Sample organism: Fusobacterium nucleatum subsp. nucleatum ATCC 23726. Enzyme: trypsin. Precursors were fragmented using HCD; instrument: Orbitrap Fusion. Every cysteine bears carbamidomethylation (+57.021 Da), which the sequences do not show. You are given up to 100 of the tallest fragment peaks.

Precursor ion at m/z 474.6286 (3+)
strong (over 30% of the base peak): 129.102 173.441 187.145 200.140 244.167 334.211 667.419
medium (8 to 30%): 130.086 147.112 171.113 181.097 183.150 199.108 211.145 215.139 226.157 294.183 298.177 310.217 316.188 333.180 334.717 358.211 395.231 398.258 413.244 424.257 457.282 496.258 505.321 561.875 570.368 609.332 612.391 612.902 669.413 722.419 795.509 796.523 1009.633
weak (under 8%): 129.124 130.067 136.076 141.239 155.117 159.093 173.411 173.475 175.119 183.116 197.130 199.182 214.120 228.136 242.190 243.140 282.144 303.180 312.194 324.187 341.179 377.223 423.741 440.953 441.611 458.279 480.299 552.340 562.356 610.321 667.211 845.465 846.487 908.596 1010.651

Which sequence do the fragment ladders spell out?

Precursor m/z 474.6286, charge 3+, neutral mass 1420.864 Da.

Series: y; read from: C-terminus; start: water plus a proton (19.018):
y1 147.112: +128.094 = K
y2 244.167: +97.055 = P
y3 358.211: +114.044 = N
y4 457.282: +99.071 = V
y5 570.368: +113.086 = L/I
y6 667.419: +97.051 = P
y7 795.509: +128.090 = K
y8 908.596: +113.087 = L/I
y9 1009.633: +101.037 = T
From the last y ion to the whole peptide (MH+): 412.24 = unidentified residues

The b series is read from the N-terminus and starts from a proton (1.007):
b2 199.108: +198.101 = maybe P + T; order not shown
b4 413.244: +214.136 = maybe L/I + T; order not shown

So far the sequence reads [gap 198.101][gap 214.136]TLKPLVNPK, with masses in place of the unread parts. Read L as L or I.

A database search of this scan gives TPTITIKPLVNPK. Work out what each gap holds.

The gap of 198.101 is TP, calculated 198.100.
The gap of 214.136 is TI, calculated 214.132.
Calculated mass 1420.865 Da; observed 1420.864 Da.

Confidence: 0.99
Fragment matches:
* 147.11 = y1
* 244.17 = y2
* 358.21 = y3
* 457.28 = y4
* 570.37 = y5
* 667.42 = y6
* 334.21 = y6 2+
* 795.51 = y7
* 398.26 = y7 2+
* 908.60 = y8
* 1009.63 = y9
* 505.32 = y9 2+
* 561.88 = y10 2+
* 612.39 = y11 2+
* 199.11 = b2
* 413.24 = b4
* 129.10 = y1-H2O
* 130.09 = y1-NH3
* 226.16 = y2-H2O
* 341.18 = y3-NH3
* 181.10 = b2-H2O
* 282.14 = b3-H2O
* 395.23 = b4-H2O
* 171.11 = a2
* 183.15 = PL-CO internal
* 187.15 = TI-CO internal
* 197.13 = TI-H2O internal
* 211.15 = PL internal
* 214.12 = VN internal
* 215.14 = TI internal
* 294.18 = PTI-H2O internal
* 298.18 = TIT-H2O internal
* 312.19 = PTI internal
* 316.19 = TIT internal
* 424.26 = PLVN internal